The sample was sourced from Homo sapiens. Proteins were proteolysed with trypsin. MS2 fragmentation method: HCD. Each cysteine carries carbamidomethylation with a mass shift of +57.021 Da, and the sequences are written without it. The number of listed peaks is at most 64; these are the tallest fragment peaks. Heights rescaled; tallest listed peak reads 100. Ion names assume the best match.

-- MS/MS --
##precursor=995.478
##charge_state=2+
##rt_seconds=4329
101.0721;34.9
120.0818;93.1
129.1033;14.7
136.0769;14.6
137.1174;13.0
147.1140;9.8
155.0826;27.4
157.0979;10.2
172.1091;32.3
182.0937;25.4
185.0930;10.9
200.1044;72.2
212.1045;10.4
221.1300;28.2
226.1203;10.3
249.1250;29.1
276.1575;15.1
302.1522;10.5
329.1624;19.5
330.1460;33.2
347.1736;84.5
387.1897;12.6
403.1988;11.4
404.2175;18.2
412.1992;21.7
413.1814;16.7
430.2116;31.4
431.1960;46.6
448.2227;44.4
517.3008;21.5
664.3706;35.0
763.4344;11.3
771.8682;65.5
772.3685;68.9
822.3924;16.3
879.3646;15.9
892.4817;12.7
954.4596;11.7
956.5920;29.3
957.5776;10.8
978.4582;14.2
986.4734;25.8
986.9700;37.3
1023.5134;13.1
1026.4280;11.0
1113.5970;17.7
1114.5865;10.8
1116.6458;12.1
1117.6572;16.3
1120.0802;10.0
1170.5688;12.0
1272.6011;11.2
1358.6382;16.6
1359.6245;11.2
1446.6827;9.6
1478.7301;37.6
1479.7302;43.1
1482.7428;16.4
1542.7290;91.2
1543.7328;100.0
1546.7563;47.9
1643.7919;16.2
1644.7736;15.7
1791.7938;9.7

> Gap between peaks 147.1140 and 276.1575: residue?
With a residue mass of 129.0426, glutamate (E) matches the gap of 129.0435.

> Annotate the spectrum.
mz,ion
147.1140,y1 +K
276.1575,y2 +E
404.2175,y3 +Q
517.3008,y4 +L
664.3706,y5 +F
763.4344,y6 +V
892.4817,y7 +E
1170.5688,y9 +M[Oxidation]M
1358.6382,y11 +ST
1542.7290,y13 +PS
771.8682,y13^2
1643.7919,y14 +T
822.3924,y14^2
200.1044,b2 +QA
347.1736,b3 +F
448.2227,b4 +T
129.1033,y1-18
387.1897,y3-17
1478.7301,y13-64
182.0937,b2-18
329.1624,b3-18
330.1460,b3-17
430.2116,b4-18
431.1960,b4-17
101.0721,a1
172.1091,a2
986.4734,parent-18^2
986.9700,parent-17^2
157.0979,internal-PS-28
185.0930,internal-PS
221.1300,internal-FT-28
249.1250,internal-FT
120.0818,immonium F
772.3685,y13^2 iso1
1479.7302,y13-64 iso1
1543.7328,y13 iso1

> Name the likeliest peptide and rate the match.
QAFTPSSTM[Oxidation]MEVFLQEK
Estimated confidence: probable, 90%
Alternative assignments: QAFTPSSTMM[Oxidation]EVFLQEK [unlikely, 5%]
Too few site-determining ions to place the modification firmly.

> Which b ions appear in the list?
b2, b3 and b4.

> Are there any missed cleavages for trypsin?
Missed cleavages: none.

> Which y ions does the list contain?
y1, y2, y3, y4, y5, y6, y7, y9, y11, y13 and y14.

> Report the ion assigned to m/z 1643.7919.
Peak at m/z 1643.7919, assigned y14: the last 14 residues (TPSSTMMEVFLQEK), charge 1+.